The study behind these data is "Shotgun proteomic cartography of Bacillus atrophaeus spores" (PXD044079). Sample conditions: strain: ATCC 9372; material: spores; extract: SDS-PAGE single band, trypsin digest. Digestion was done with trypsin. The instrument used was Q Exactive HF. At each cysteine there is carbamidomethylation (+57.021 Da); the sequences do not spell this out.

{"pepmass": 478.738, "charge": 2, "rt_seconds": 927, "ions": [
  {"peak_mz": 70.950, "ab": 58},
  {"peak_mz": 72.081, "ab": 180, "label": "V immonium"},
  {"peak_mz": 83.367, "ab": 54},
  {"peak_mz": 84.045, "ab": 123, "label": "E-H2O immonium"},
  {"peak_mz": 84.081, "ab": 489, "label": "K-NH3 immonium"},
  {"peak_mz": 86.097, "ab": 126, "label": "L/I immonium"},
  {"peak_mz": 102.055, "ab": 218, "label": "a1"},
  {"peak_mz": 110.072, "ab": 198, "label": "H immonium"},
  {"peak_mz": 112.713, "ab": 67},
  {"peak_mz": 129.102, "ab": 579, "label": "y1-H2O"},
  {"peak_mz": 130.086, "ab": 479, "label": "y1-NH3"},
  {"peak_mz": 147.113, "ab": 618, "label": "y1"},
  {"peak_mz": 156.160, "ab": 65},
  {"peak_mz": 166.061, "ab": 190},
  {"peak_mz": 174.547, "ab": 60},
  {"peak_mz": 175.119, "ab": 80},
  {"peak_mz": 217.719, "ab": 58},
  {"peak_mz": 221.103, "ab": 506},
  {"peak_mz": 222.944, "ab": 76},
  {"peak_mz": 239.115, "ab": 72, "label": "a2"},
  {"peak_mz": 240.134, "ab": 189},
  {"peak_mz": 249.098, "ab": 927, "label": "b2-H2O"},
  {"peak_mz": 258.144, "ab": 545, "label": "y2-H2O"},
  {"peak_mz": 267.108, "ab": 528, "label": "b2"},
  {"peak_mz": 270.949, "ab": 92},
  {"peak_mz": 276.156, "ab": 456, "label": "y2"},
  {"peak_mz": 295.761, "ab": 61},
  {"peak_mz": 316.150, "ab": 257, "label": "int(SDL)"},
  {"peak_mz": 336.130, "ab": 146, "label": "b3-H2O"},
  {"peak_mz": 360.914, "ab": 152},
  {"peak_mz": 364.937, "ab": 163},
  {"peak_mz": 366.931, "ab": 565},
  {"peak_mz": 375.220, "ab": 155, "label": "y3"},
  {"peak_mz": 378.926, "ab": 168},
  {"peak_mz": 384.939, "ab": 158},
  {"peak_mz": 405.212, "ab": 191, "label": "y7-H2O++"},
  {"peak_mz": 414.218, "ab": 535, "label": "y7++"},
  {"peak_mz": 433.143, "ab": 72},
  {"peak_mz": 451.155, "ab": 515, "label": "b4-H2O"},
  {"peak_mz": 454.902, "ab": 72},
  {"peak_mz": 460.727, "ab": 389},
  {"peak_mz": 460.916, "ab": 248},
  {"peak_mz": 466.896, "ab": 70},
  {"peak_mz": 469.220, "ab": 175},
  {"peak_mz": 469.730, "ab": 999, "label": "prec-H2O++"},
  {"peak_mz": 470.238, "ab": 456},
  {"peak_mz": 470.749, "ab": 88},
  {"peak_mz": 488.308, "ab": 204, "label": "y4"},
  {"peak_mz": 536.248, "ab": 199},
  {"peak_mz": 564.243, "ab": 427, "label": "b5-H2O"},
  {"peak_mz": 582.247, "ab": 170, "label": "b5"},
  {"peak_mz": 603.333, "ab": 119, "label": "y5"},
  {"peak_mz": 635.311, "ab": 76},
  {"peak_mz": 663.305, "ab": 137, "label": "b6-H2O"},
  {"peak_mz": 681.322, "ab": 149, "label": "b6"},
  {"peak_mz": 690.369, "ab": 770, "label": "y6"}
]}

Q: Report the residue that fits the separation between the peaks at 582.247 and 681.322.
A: Taking the difference yields 99.075, in agreement with valine (V), residue mass 99.068.

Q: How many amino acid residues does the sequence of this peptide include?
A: 8 amino acid residues.

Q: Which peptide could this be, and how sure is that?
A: EHSDLVEK
P(correct): 0.99

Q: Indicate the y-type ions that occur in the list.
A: y1, y2, y3, y4, y5, y6 and y7.